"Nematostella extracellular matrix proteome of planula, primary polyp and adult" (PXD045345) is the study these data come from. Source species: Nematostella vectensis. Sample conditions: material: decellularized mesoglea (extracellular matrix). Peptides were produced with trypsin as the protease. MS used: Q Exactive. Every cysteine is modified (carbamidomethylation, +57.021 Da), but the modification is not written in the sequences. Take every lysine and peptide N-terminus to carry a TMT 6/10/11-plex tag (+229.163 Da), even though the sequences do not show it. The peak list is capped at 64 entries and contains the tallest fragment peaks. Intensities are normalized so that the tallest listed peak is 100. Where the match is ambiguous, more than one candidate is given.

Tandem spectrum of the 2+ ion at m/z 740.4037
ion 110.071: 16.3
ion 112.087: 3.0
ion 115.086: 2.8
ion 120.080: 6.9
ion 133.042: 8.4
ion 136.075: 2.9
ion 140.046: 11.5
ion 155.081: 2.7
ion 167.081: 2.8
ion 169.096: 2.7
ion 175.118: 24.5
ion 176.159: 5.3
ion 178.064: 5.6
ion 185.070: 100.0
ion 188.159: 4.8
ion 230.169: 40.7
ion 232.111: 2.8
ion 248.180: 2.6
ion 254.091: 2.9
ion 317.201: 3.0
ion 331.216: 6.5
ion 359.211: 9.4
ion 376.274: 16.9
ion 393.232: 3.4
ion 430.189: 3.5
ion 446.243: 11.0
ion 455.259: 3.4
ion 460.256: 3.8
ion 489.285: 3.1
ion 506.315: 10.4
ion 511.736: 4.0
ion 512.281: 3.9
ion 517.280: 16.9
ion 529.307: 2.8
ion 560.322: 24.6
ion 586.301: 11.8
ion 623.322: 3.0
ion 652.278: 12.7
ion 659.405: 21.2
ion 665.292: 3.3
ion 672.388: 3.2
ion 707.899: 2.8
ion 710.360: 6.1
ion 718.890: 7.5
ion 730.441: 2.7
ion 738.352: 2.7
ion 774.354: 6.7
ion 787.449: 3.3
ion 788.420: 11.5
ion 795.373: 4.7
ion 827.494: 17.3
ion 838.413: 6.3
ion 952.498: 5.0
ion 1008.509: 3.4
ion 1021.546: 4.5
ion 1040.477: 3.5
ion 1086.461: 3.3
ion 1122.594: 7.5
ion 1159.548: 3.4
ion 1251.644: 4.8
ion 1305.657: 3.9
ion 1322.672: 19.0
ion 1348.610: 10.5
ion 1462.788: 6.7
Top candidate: ETYTNLGPSLR
Conf.: very likely, 90%
Close rivals: nothing close
PTMs: only the fixed ones
Elemental formula: C62[13C]4H107N16[15N]O21
Theoretical neutral mass: 1478.7932 Da
Mass error: -0.2 ppm
Intensity explained: 20%
Bond coverage: 7 of 10
Source protein: ubiquitinyl hydrolase 1 (NEMVEDRAFT_v1g172156, A7SMM5)
Protein positions: 796-806
Taxon: Nematostella vectensis
Measured neutral mass: 1478.793 Da
Identified fragments: R-NH3 immonium = 112.087, Y immonium = 136.075, y1 = 175.118, tag ion = 230.169, a1 = 331.216, b1 = 359.211, y4-NH3 = 455.259, b2 = 460.256, y5-NH3 = 512.281, y5 = 529.307, b3 = 623.322, b5 = 838.413, b7 = 1008.509